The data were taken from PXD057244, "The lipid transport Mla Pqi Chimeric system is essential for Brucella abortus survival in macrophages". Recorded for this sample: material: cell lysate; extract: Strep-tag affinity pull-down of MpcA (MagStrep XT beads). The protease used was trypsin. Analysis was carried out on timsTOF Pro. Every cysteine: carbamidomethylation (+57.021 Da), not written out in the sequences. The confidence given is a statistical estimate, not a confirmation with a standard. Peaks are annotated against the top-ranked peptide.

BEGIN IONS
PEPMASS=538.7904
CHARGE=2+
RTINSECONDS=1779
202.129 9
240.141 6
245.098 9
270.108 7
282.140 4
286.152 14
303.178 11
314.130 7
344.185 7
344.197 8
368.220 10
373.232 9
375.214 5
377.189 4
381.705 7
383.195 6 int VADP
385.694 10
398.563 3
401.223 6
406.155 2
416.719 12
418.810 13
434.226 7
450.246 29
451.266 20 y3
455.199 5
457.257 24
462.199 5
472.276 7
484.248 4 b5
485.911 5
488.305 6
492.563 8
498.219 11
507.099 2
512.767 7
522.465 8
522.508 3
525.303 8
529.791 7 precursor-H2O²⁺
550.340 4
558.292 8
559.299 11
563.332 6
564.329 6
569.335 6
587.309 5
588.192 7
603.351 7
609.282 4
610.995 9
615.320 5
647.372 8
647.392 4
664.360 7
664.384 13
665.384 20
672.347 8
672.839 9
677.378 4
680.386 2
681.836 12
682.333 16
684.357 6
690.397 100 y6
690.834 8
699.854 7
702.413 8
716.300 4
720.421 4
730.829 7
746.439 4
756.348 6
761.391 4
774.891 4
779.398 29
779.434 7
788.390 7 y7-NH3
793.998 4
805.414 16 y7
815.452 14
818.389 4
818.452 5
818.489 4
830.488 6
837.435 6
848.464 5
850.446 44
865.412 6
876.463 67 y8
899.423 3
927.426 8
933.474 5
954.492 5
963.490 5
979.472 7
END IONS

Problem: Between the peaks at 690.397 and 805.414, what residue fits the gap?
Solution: The gap comes to 115.017. The residue that fits is aspartate (D), residue mass 115.027.

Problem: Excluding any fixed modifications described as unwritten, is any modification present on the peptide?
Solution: No modification to report.

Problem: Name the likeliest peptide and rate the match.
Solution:
  TVADPAAYIR (confidence 98%)

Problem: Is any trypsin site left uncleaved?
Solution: No missed cleavages.

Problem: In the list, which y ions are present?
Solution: y3, y6, y7 and y8.

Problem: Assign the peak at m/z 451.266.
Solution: Assignment for m/z 451.266: y3, i.e. the last 3 residues (YIR), charge 1+.